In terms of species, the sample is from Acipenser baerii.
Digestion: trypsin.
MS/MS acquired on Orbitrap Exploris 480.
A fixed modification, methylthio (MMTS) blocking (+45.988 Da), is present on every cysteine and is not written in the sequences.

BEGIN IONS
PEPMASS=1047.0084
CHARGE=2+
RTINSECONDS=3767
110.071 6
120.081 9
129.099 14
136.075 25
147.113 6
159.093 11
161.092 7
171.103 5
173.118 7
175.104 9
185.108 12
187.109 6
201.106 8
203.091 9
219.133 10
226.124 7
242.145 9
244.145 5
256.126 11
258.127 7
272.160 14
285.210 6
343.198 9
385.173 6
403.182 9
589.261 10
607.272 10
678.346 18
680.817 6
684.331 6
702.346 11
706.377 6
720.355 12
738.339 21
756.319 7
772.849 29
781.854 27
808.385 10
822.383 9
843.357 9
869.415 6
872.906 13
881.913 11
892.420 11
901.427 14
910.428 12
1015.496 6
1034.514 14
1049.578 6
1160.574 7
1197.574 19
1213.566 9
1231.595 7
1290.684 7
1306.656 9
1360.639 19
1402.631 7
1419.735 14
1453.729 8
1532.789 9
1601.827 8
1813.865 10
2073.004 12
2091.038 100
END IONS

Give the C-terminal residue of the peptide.
A = alanine.

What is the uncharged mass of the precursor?
Take the m/z, subtract 1.00728, multiply what remains by 2, and you get 2092.002 Da.

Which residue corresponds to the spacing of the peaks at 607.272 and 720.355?
The difference is 113.083, which corresponds to leucine or isoleucine (L/I), residue mass 113.084.

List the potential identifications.
TTAEGFLGKEYYDSVTGLAA
Posterior probability: 99%

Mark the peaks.
120.081 (immonium F), 136.075 (immonium Y), 161.092 (y2), 187.109 (int SV), 256.126 (b3-H2O), 272.160 (int TGL), 343.198 (int TGLA), 385.173 (b4-H2O), 403.182 (b4), 589.261 (b6-H2O), 607.272 (b6), 680.817 (b12 2+), 702.346 (b7-H2O), 720.355 (b7), 738.339 (b13 2+), 772.849 (b14-H2O 2+), 781.854 (b14 2+), 822.383 (b15-H2O 2+), 872.906 (b16-H2O 2+), 881.913 (b16 2+), 910.428 (b17 2+), 1034.514 (b10), 1197.574 (b11), 1360.639 (b12)

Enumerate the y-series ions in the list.
y2.

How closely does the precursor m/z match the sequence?
Error in ppm: +1.0 (calculated m/z 1047.0073).

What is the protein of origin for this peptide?
Transferrin-like domain-containing protein (EOD39_7237, A0A662YXR3, Acipenser ruthenus), residues 686 to 705.

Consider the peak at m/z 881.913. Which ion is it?
At m/z 881.913 the ion is b16 2+, which denotes the first 16 residues (TTAEGFLGKEYYDSVT), charge 2+.